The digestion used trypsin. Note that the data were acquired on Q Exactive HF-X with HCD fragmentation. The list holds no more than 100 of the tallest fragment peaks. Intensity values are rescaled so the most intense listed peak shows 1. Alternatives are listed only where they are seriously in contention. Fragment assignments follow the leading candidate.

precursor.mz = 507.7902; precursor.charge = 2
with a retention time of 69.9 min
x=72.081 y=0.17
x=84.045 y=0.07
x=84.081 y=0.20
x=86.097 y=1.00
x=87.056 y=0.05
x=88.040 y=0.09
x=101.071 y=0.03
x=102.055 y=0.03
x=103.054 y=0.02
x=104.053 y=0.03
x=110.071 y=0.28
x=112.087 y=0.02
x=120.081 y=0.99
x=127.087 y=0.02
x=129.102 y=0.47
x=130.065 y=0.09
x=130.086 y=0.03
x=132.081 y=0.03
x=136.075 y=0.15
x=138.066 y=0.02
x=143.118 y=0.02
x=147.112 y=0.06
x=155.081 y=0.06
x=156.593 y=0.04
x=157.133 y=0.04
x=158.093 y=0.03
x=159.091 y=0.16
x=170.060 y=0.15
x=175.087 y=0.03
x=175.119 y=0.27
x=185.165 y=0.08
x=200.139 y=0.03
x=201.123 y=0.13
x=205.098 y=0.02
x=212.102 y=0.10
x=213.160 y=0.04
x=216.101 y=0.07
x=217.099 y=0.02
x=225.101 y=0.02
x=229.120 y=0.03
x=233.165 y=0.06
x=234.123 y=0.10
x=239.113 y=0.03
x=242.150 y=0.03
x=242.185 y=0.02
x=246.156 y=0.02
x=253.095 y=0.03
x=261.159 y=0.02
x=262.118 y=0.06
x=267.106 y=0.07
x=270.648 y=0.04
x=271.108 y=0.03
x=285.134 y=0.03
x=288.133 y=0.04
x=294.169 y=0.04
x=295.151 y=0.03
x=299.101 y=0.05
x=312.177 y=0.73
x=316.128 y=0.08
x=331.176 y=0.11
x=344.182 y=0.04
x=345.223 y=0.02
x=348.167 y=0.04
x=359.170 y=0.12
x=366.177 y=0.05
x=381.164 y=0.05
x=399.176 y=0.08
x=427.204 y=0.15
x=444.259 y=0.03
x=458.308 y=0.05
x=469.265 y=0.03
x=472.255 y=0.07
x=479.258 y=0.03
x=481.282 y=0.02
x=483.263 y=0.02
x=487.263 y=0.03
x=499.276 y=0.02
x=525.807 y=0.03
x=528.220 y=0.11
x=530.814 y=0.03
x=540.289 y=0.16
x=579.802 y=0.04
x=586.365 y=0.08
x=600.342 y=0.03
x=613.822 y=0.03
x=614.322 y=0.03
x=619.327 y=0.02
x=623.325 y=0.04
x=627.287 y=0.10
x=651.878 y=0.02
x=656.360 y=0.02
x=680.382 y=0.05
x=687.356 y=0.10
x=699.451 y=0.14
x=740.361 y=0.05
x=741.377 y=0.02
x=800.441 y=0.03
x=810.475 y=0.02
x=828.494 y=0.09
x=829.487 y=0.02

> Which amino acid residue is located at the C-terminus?
R, that is, arginine.

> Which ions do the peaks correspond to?
- y1 +R, 175.119
- y2 +A, 246.156
- y3 +V, 345.223
- y4 +L, 458.308
- y5 +Q, 586.365
- y6 +L, 699.451
- y7 +E, 828.494
- b2 +WE, 316.128
- y1-NH3, 158.093
- y7-H2O, 810.475
- a2, 288.133
- prec-NH3²⁺, 499.276
- imm(V), 72.081
- imm(E-H2O), 84.045
- imm(L/I), 86.097
- imm(Q), 101.071
- imm(E), 102.055
- imm(R-NH3), 112.087
- imm(W), 159.091

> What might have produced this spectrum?
* WELQLVAR - 0.99
Apparently also in the isolation window: NFHEVLKPGGFLFIDHR (4+, m/z 507.27): b2 262.118, y2 312.177, b3 399.176, y3 427.204, b4 528.220, y4 540.289, b5 627.287, y5 687.356, y6 800.441